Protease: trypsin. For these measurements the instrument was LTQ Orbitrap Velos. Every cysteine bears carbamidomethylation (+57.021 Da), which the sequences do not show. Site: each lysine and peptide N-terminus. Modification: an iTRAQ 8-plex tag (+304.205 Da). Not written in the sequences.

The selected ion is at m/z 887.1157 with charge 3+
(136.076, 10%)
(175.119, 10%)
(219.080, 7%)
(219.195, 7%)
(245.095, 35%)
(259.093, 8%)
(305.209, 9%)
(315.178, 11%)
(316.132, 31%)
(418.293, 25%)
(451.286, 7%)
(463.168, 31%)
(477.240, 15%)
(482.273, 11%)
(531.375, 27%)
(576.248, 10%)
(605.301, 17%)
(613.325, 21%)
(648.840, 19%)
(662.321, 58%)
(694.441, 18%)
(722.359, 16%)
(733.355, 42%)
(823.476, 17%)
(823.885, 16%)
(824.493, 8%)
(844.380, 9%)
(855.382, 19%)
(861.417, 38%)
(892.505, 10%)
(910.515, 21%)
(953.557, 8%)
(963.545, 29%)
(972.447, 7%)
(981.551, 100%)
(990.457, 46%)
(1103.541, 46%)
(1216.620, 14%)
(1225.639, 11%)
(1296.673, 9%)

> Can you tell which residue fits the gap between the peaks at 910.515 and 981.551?
Gap: 71.036 | Match: alanine (A) | Residue mass: 71.037

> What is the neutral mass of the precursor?
By the relation M = (m/z − 1.00728) × 3, M is 2658.325 Da.

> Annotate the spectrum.
y1	175.12
y5	477.24
y7	605.30
y8	662.32
y9	733.36
y10	861.42
y11	990.46
y12	1103.54
y13	1216.62
b1	418.29
b2	531.38
b3	694.44
b4	823.48
b5	910.52
b6	981.55
b8	1225.64
b9	1296.67
y3-H2O	315.18
y10-NH3	844.38
y11-H2O	972.45
b5-H2O	892.51
b6-H2O	963.55
a6	953.56
internal M[+15.9949]A	219.08
internal PM[+15.9949]	245.10
internal APM[+15.9949]	316.13
internal PM[+15.9949]AM[+15.9949]	463.17
internal PM[+15.9949]AM[+15.9949]I	576.25
immonium Y	136.08
whole tag	305.21

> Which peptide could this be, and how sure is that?
LLYESAPM[+15.9949]AM[+15.9949]ILEQAGGAGSTGR
Match probability: 99%